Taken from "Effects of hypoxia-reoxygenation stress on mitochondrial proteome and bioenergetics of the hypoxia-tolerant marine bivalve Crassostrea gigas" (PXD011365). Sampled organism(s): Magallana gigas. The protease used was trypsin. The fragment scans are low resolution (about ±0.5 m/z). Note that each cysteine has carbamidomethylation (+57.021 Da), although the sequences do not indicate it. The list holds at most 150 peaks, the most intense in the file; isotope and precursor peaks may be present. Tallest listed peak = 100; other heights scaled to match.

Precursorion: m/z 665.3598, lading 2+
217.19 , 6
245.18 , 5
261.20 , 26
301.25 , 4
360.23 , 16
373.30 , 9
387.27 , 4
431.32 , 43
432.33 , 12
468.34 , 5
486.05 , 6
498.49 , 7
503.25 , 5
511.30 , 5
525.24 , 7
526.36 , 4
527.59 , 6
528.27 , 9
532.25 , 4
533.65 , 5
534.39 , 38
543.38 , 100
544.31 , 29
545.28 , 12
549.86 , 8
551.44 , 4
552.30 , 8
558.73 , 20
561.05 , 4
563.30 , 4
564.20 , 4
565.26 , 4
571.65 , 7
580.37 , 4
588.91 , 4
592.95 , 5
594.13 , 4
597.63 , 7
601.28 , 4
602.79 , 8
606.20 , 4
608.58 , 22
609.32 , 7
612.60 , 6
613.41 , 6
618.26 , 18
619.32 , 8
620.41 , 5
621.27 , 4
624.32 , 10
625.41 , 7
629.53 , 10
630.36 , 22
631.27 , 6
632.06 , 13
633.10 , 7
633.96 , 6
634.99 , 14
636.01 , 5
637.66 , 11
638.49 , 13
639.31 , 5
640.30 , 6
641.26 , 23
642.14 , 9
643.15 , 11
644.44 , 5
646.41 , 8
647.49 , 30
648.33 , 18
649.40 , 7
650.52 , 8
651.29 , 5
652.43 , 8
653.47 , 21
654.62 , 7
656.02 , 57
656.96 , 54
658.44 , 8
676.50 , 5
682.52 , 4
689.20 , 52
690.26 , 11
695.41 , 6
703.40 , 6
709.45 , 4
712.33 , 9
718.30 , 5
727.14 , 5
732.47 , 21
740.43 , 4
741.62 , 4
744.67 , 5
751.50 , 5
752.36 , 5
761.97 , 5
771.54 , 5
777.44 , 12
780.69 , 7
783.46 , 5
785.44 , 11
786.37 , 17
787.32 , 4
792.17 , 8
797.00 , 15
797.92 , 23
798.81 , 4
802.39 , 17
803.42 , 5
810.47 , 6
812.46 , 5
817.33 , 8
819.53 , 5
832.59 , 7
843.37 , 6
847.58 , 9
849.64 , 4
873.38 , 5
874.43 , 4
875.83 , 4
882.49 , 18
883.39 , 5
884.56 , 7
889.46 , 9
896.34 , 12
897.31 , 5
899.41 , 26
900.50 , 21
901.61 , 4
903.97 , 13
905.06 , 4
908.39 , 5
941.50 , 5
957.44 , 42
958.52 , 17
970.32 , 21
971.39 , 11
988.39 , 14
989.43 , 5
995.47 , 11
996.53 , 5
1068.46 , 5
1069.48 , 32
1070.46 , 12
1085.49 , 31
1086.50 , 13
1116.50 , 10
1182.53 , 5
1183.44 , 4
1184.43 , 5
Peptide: LMQGDQILAVNK [0.99]
Formula: C57H100N16O18S | Explained intensity: 34% | Backbone bonds with an ion: 7 of 11 | Precursor neutral mass: 1328.705 Da | Stretches of unproven order: L1-M2, G4-D5, Q6-I7, N11-K12
Peak identities: 543.38 [y10 2+], 656.02 [p-H2O 2+], 431.32 [y4], 957.44 [y9], 534.39 [y10-H2O 2+], 1069.48 [b10], 1085.49 [y10], 544.31 [y5], 899.41 [b8], 261.20 [y2], 970.32 [b9], 786.37 [b7], 958.52 [y9 isotope], 360.23 [y3], 1086.50 [y10 isotope], 432.33 [y4 isotope], 1070.46 [b10 isotope], 971.39 [b9 isotope], 785.44 [y7], 640.30 [y6-NH3], 1068.46 [y10-NH3], 787.32 [b7 isotope]